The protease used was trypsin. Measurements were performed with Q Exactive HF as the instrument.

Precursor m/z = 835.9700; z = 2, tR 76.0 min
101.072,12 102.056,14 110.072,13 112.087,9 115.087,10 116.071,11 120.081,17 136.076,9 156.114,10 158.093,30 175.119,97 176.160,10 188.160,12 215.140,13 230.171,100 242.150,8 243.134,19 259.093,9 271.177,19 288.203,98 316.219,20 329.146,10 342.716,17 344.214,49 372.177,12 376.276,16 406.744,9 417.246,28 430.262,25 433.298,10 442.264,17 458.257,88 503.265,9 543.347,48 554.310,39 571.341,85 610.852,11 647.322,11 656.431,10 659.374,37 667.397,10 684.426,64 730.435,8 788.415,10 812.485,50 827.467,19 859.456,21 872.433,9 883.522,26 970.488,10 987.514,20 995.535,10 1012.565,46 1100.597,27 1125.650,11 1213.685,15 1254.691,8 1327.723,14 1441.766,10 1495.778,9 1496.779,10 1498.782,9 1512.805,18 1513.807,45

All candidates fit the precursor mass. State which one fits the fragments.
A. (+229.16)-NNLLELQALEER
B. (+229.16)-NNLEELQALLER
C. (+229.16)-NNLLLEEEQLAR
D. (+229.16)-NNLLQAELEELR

(D)
Ion types: b and y; matched: 10 for A, 9 for B, 9 for C and 19 for D.

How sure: 0.99
Labelled peaks: tag ion 230.171 | y2 288.203 | y1 175.119 | b2 458.257 | b3 571.341 | b4 684.426 | b5 812.485 | b1 344.214 | a3 543.347 | b7 1012.565 | b3-NH3 554.310 | y5 659.374 | y1-NH3 158.093 | y3 417.246 | y9 1100.597 | b6 883.522 | a2 430.262 | y7 859.456 | a1 316.219 | y8 987.514 | internal EL 243.134 | y2-NH3 271.177 | y10 1213.685 | E immonium 102.056 | y11 1327.723 | internal EL-CO 215.140 | internal ELE 372.177 | Q immonium 101.072 | b8 1125.650 | y6 788.415 | b7-NH3 995.535 | internal QAE 329.146 | b4-NH3 667.397 | a4 656.431 | y8-NH3 970.488 | R-NH3 immonium 112.087 | internal EE 259.093 | internal LQ 242.150 | b9 1254.691